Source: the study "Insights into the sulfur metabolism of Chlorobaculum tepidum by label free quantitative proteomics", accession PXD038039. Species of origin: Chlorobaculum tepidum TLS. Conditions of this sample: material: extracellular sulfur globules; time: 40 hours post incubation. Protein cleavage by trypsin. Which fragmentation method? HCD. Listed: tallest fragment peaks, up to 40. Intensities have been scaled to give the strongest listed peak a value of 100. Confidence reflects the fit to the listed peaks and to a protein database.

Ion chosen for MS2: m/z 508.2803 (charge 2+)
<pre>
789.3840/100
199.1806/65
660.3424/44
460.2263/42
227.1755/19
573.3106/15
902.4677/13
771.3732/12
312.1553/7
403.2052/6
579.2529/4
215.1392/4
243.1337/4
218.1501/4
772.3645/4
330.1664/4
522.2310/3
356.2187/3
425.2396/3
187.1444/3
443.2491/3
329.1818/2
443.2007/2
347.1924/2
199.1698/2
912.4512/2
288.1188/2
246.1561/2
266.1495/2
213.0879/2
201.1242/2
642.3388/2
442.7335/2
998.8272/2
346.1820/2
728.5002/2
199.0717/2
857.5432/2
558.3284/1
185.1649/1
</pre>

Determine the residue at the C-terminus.
Arginine, symbol R.

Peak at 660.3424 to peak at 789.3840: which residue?
A residue mass of 129.0426, that of glutamate (E), matches the observed gap of 129.0416.

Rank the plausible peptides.
- IIESLGGNGR: 0.99

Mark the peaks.
y(3): 346.1820
y(4): 403.2052
y(5): 460.2263
y(6): 573.3106
y(7): 660.3424
y(8): 789.3840
y(9): 902.4677
b(2): 227.1755
b(3): 356.2187
b(4): 443.2491
y(5)-NH3: 443.2007
y(8)-H2O: 771.3732
y(8)-NH3: 772.3645
y(9)-H2O++: 442.7335
b(4)-H2O: 425.2396
a(2): 199.1806
int(SL): 201.1242
int(IE-CO): 215.1392
int(IE): 243.1337
int(IES-H2O): 312.1553
int(IES): 330.1664

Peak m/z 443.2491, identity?
The peak at m/z 443.2491 is b(4): the first 4 residues (IIES), charge 1+.

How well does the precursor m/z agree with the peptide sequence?
The m/z calculates to 508.2802, so the error is +0.2 ppm.

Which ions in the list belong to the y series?
y3, y4, y5, y6, y7, y8 and y9.